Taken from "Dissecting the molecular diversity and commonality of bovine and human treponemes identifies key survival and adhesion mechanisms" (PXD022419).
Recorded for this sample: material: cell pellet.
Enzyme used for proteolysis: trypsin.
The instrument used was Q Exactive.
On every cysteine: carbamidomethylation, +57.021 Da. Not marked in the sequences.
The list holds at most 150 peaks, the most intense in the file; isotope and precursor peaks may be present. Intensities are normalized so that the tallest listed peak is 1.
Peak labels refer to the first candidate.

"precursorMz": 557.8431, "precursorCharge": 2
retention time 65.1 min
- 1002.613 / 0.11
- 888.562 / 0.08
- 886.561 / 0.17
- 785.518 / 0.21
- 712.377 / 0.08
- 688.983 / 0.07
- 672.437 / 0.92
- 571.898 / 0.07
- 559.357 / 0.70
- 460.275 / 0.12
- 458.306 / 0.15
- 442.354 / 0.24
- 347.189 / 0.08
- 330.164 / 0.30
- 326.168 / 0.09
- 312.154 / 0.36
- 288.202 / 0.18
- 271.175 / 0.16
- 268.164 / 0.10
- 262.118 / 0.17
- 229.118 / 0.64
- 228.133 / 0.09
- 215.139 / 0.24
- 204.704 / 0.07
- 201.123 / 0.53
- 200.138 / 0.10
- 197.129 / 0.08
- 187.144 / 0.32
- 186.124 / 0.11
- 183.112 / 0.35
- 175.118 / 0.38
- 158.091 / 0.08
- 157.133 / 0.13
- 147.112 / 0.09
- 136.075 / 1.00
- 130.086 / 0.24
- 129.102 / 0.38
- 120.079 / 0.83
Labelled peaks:
158.091 → y1-NH3
175.118 → y1
187.144 → internal TL-CO
197.129 → internal TL-H2O
201.123 → a2
215.139 → internal TL
229.118 → b2
271.175 → y2-NH3
288.202 → y2
312.154 → b3-H2O
330.164 → b3
458.306 → y4
672.437 → y6
785.518 → y7
886.561 → y8
Top hit: LDTLLTAVIR
Match confidence: 99%
Close rivals: none
Formula: C50H91N13O15 | Monoisotopic mass: 1113.6758 Da | Error: -3.7 ppm | Intensity explained: 47% | Bond coverage: 6 of 9 | From protein: Transcriptional regulator (HMPREF9195_02015, A0AA87TE51) | Stretches of unproven order: L1-D2, L5-T6, A7-V8